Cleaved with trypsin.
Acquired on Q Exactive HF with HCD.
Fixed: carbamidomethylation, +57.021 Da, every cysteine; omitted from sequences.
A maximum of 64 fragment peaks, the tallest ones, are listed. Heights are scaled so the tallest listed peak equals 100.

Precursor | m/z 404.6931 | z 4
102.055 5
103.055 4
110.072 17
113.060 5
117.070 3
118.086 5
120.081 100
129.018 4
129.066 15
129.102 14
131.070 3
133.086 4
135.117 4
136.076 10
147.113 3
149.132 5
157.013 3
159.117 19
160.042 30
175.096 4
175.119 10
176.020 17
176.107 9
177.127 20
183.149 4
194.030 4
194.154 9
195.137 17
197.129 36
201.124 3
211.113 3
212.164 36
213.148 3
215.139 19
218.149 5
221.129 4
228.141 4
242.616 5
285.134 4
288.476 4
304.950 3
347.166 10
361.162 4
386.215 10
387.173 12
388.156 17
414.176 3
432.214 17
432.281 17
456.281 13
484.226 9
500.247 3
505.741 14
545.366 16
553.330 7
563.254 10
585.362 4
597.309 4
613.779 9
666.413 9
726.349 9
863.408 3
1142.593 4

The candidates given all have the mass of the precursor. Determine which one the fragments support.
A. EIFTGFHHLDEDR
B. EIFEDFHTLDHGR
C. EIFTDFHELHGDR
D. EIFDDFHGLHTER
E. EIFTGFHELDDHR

Answer C: EIFTDFHELHGDR. Number of matched b and y ions: 3 for A, 5 for B, 12 for C, 2 for D and 3 for E.

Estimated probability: 99%
Annotation:
* 175.119 = y1
* 347.166 = y3
* 484.226 = y4
* 242.616 = y4++
* 597.309 = y5
* 726.349 = y6
* 863.408 = y7
* 432.214 = y7++
* 288.476 = y7+++
* 505.741 = y8++
* 563.254 = y9++
* 613.779 = y10++
* 102.055 = a1
* 215.139 = a2
* 414.176 = internal-FHE
* 110.072 = imm H
* 120.081 = imm F